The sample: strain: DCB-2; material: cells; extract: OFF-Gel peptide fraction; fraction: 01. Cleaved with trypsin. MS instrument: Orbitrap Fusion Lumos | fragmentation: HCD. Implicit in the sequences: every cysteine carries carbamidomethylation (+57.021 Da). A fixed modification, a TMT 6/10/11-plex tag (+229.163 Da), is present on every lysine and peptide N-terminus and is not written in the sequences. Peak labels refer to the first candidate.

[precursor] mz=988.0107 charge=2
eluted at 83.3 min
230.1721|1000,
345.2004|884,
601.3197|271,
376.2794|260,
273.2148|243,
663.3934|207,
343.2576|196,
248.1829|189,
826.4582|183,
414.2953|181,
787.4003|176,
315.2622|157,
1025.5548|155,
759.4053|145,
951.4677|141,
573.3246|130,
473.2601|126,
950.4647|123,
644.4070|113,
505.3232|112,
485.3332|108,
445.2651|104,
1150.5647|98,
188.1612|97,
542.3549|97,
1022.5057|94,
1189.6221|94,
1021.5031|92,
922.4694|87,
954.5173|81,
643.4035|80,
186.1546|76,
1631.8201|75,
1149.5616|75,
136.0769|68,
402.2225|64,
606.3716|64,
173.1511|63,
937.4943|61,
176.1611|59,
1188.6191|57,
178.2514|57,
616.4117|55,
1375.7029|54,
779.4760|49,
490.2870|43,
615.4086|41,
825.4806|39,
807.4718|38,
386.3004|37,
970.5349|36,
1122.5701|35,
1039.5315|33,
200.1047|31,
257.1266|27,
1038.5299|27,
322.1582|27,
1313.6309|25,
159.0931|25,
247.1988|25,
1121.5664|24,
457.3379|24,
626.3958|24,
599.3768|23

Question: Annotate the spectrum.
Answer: 230.1721 cleaved tag, 345.2004 b1, 601.3197 b4, 376.2794 y1, 663.3934 y4, 826.4582 y5, 787.4003 b5, 1025.5548 y7, 759.4053 a5, 951.4677 b6 M+1, 573.3246 a4, 473.2601 b3, 950.4647 b6, 505.3232 y2, 445.2651 a3, 1150.5647 b8 M+1, 1022.5057 b7 M+1, 1021.5031 b7, 922.4694 a6, 954.5173 y6, 1149.5616 b8, 136.0769 immonium Y, 402.2225 b2, 606.3716 y3, 937.4943 y6-NH3, 1188.6191 y8, 200.1047 internal AQ, 257.1266 internal GAQ, 159.0931 immonium W, 1121.5664 a8

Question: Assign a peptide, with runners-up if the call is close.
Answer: N[Deamidated]GAQWYAQYGTEK
Probability correct: 99%
Other possibilities: none found

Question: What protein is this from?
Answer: NADH dehydrogenase (Quinone) (Dhaf_1397, B8FNS8), residues 335 to 347.